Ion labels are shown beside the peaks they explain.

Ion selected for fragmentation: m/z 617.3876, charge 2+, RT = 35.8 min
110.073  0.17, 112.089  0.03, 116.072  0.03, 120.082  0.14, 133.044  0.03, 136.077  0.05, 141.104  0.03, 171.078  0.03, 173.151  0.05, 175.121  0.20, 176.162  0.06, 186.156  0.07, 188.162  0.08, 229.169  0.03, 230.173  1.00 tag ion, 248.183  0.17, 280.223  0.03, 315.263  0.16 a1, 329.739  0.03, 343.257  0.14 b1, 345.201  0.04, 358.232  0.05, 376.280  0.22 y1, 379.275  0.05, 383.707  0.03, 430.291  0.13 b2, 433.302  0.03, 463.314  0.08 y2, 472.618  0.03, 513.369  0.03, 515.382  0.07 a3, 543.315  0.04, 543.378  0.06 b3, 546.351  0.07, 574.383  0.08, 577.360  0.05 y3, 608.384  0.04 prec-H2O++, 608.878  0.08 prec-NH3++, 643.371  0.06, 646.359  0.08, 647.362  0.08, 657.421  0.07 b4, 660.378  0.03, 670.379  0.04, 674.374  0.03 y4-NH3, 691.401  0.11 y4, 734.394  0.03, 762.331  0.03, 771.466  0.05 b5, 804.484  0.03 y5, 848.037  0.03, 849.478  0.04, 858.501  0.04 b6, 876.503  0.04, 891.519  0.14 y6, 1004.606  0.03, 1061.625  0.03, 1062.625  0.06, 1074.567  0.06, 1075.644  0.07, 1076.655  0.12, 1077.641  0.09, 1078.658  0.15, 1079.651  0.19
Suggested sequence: (+229.16)-LSINNSK(+229.16) [98%]
Modified residues: a TMT 6/10/11-plex tag on the N-terminus and a TMT 6/10/11-plex tag on K7
Theoretical neutral mass: 1232.7494 Da
Matched intensity: 46%
Bond coverage: 6 of 6
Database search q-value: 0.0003
Neutral mass: 1232.761 Da
Order not shown by the fragments: none

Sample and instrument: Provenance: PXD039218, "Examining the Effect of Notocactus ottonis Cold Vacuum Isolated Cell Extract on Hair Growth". Sample details: organism: Mus musculus; material: skin; treatment: vehicle (propylene glycol, ethanol, water); time: 1 week; fraction: 4. Proteins were cut into peptides with trypsin. Instrument used: Q Exactive. Fragmentation used: HCD.